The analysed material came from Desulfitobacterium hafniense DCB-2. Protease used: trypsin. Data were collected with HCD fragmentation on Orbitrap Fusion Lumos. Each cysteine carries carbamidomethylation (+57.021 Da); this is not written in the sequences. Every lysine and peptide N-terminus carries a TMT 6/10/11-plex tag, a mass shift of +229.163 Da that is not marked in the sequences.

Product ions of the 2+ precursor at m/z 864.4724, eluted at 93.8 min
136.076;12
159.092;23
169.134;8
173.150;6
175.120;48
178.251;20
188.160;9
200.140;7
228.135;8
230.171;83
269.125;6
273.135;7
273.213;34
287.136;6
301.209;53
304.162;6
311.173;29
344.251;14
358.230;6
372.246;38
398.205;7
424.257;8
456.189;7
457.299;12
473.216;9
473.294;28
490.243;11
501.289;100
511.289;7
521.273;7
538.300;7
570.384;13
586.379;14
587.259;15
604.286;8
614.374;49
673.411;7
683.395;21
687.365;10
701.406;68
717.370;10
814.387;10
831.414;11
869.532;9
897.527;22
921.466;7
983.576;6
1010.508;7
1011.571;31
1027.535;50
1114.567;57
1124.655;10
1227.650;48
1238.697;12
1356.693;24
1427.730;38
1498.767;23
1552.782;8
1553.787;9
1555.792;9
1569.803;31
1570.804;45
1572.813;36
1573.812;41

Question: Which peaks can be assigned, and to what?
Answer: 175.120 [y1], 304.162 [y2], 490.243 [y3], 604.286 [y4], 717.370 [y5], 831.414 [y6], 1027.535 [y8], 1114.567 [y9], 1227.650 [y10], 1356.693 [y11], 1427.730 [y12], 301.209 [b1], 372.246 [b2], 501.289 [b3], 614.374 [b4], 701.406 [b5], 897.527 [b7], 1011.571 [b8], 1124.655 [b9], 1238.697 [b10], 287.136 [y2-NH3], 473.216 [y3-NH3], 587.259 [y4-NH3], 814.387 [y6-NH3], 1010.508 [y8-NH3], 683.395 [b5-H2O], 273.213 [a1], 344.251 [a2], 473.294 [a3], 586.379 [a4], 673.411 [a5], 869.532 [a7], 983.576 [a8], 200.140 [int. NL-CO], 228.135 [int. NL], 311.173 [int. PVN], 398.205 [int. SPVN], 424.257 [int. PVNL], 538.300 [int. PVNLN], 159.092 [imm(W)], 230.171 [whole tag]

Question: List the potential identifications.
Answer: AAEISPVNLNWER (prob. 99%)

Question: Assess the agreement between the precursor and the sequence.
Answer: The theoretical value, m/z 864.4675, yields a relative error of +5.6 ppm.

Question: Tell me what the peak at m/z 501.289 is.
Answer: mz=501.289; ion=b3; description=the first 3 residues (AAE), charge 1+

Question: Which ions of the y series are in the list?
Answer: y1, y2, y3, y4, y5, y6, y8, y9, y10, y11 and y12.

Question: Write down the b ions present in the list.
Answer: b1, b2, b3, b4, b5, b7, b8, b9 and b10.